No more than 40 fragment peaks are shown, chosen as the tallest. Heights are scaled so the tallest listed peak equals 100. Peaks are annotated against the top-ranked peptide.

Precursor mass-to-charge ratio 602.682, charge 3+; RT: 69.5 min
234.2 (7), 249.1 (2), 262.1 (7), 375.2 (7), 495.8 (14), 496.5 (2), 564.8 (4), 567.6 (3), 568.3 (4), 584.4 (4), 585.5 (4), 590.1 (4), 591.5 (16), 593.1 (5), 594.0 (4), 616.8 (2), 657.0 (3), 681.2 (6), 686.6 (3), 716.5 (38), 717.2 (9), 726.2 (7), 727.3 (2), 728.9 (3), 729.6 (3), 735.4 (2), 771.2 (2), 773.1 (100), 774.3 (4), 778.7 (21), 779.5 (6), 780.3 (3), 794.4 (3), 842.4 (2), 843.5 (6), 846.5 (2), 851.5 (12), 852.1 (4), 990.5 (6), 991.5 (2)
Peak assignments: 794.4 -> y7; 567.6 -> y10²⁺ +IIL; 616.8 -> y11²⁺ +V; 716.5 -> y13²⁺ +AQ; 773.1 -> y14²⁺ +L; 846.5 -> y15²⁺ +F; 262.1 -> b2 +NF; 375.2 -> b3 +L; 234.2 -> a2
Shortlist:
1. NFLAQVIILNHPGEIK (99%)
Elemental formula: C84H136N22O22 | Calculated mass: 1805.0200 Da | Share of listed intensity explained: 50%

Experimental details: Sample organism: Magallana gigas. Recorded for this sample: material: gill mitochondria. Proteins were cut into peptides with trypsin. The fragments were produced by CID. Expect fragment mass errors of up to 0.5 m/z.